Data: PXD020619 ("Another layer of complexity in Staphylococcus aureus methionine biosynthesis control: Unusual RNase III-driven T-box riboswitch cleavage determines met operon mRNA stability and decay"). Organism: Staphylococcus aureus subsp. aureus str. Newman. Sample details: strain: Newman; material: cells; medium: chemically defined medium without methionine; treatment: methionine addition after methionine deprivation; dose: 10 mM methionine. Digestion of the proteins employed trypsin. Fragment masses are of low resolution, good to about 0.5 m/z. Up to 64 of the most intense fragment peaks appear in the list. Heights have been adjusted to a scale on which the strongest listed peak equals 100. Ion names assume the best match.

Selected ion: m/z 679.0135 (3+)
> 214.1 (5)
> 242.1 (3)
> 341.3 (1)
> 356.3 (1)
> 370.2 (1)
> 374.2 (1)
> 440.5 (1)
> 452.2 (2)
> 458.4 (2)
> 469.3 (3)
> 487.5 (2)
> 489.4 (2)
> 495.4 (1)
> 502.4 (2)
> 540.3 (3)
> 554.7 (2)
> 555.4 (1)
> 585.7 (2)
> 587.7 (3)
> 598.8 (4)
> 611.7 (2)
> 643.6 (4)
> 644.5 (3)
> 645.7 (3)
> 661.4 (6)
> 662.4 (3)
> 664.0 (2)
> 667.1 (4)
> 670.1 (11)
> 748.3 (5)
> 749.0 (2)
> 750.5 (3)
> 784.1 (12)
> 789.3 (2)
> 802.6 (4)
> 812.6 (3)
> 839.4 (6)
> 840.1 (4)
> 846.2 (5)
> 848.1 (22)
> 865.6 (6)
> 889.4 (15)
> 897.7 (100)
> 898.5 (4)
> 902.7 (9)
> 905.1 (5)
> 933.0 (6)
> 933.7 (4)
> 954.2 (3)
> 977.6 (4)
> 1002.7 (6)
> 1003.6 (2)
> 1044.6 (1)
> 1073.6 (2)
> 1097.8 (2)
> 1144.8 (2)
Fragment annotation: 458.4 y(4), 750.5 y(6), 865.6 y(7), 748.3 y(12)²⁺, 784.1 y(13)²⁺, 848.1 y(14)²⁺, 897.7 y(15)²⁺, 954.2 y(16)²⁺, 242.1 b(2), 469.3 b(4), 540.3 b(5), 585.7 b(10)²⁺, 643.6 b(11)²⁺, 789.3 b(13)²⁺, 846.2 b(14)²⁺, 902.7 b(15)²⁺, 889.4 y(15)-NH3²⁺
Likeliest peptide: [+57.0215]-AIVQATTHYQDYELIGR (likely, 80%)
Measured neutral mass: 2034.019 Da